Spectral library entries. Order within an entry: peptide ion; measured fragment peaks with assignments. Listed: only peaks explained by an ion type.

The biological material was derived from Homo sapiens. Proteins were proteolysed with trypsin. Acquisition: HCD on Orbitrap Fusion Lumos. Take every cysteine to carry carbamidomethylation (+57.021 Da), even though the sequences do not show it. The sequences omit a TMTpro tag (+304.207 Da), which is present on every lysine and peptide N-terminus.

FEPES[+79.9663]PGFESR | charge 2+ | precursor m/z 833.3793
  120.081   8 [immonium F]
  155.082   6 [PG internal]
  158.092   5 [y1-17]
  175.119   18 [y1]
  199.108   3 [EP-28 internal]
  227.103   4 [EP internal]
  245.125   5 [y2-17]
  262.151   39 [y2]
  277.118   4 [FE internal]
  302.150   5 [PGF internal]
  305.215   23 [cleaved tag]
  391.194   5 [y3]
  424.288   13 [a1]
  431.193   7 [PGFE internal]
  452.283   32 [b1]
  538.263   6 [y4]
  553.331   10 [a2]
  581.326   56 [b2]
  595.284   4 [y5]
  674.326   8 [y6-18]
  675.310   9 [y6-17]
  678.378   3 [b3]
  692.337   100 [y6]
  761.358   17 [y7-98]
  784.389   51 [p-98(2+)]
  807.421   7 [b4]
  876.442   22 [b5-98]
  890.401   3 [y8-98]
  987.453   65 [y9-98]
  1030.517   3 [b7-98]
  1116.495   9 [y10-98]
Reliability: very high

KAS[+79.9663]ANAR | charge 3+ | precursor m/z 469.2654
  112.087   17 [immonium R-17]
  158.092   28 [y1-17]
  175.119   100 [y1]
  229.130   12 [y2-17]
  246.156   23 [y2]
  305.215   25 [cleaved tag]
  343.173   17 [y3-17]
  360.199   12 [y3]
  369.262   21 [b1(2+)]
  404.781   14 [b2(2+)]
  431.236   35 [y4]
  436.606   60 [p-98(3+)]
  439.292   11 [b3-98(2+)]
  474.810   19 [b4-98(2+)]
  500.258   15 [y5-98]
  531.832   28 [b5-98(2+)]
  571.295   33 [y6-98]
Reliability: very high

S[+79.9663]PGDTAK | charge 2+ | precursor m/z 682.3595
  270.109   5 [PGD internal]
  305.214   42 [cleaved tag]
  442.194   3 [PGDTA internal]
  451.320   51 [y1]
  522.357   27 [y2]
  528.309   5 [b3-98]
  605.394   6 [y3-18]
  623.404   57 [y3]
  633.371   100 [p-98(2+)]
  643.337   34 [b4-98]
  738.431   12 [y4]
  741.314   4 [b4]
  744.385   9 [b5-98]
  795.453   16 [y5]
  815.422   9 [b6-98]
  874.494   10 [y6-18]
  892.505   83 [y6]
Reliability: very high

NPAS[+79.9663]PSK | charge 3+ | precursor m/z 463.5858
  157.097   3 [PS-28 internal]
  167.081   8 [PS-18 internal]
  169.097   2 [PA internal]
  185.092   4 [PS internal]
  305.214   32 [cleaved tag]
  318.206   5 [y3(2+)]
  352.717   11 [y4-98(2+)]
  388.235   2 [y5-98(2+)]
  391.262   16 [a1]
  419.257   100 [b1]
  451.320   37 [y1]
  516.311   5 [b2]
  520.341   4 [y2-18]
  538.352   37 [y2]
  559.351   4 [a3]
  587.347   3 [b3]
  635.405   4 [y3]
  656.368   8 [b4-98]
  704.425   3 [y4-98]
  775.461   3 [y5-98]
Reliability: very high

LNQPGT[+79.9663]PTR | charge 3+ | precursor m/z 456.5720
  112.087   4 [immonium R-17]
  155.082   4 [PG internal]
  158.093   4 [y1-17]
  171.113   3 [PT-28 internal]
  175.119   26 [y1]
  181.097   10 [PT-18 internal]
  187.114   3 [y3(2+)]
  199.108   4 [PT internal]
  228.632   9 [y4-98(2+)]
  257.143   9 [y5-98(2+)]
  259.140   4 [y2-17]
  276.167   6 [y2]
  305.215   100 [cleaved tag]
  305.669   9 [y6-98(2+)]
  336.096   3 [PGT[+79.9663] internal]
  355.209   6 [y3-18]
  356.193   16 [y3-17]
  373.220   63 [y3]
  390.304   33 [a1]
  418.299   93 [b1]
  504.347   13 [a2]
  513.278   74 [y5-98]
  532.342   59 [b2]
  610.331   72 [y6-98]
  632.406   6 [a3]
  643.374   6 [b3-17]
  660.400   10 [b3]
  708.308   4 [y6]
Reliability: very high